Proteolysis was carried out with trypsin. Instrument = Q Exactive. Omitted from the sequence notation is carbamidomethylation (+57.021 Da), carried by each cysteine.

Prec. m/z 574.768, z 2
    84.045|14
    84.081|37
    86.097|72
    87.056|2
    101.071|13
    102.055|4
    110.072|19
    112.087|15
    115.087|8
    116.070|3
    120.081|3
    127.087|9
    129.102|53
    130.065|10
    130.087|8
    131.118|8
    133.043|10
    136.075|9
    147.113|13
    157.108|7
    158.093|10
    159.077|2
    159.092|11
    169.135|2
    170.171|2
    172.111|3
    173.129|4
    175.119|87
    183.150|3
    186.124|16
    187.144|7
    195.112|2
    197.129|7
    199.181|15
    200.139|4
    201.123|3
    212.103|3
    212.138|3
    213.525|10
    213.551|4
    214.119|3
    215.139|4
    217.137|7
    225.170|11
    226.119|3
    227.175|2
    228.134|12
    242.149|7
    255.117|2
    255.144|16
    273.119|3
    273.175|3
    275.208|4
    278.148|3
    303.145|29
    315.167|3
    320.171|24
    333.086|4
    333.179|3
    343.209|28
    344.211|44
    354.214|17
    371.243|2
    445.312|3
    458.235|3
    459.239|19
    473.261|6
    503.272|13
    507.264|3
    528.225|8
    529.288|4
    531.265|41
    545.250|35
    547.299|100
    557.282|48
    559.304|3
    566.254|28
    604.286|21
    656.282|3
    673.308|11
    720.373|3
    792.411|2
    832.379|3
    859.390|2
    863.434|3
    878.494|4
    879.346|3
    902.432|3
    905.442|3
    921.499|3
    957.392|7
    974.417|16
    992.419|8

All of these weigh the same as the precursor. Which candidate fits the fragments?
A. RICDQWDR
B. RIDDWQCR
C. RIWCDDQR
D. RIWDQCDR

Answer: A (RICDQWDR). Matched fragment ions of the b and y series: 8 for A, 4 for B, 4 for C and 5 for D.

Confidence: 99%
Matched peaks: imm Q-NH3 (84.045) | imm L/I (86.097) | imm Q (101.071) | imm R-NH3 (112.087) | imm C(cam) (133.043) | y1-H2O (157.108) | y1-NH3 (158.093) | imm W (159.092) | y1 (175.119) | y2-NH3 (273.119) | b4-NH3 (528.225) | b4 (545.250) | parent-NH3^2+ (566.254) | y4 (604.286) | b5-NH3 (656.282) | b5 (673.308) | b6 (859.390) | y6 (879.346) | b7-NH3 (957.392) | b7 (974.417) | y7 (992.419)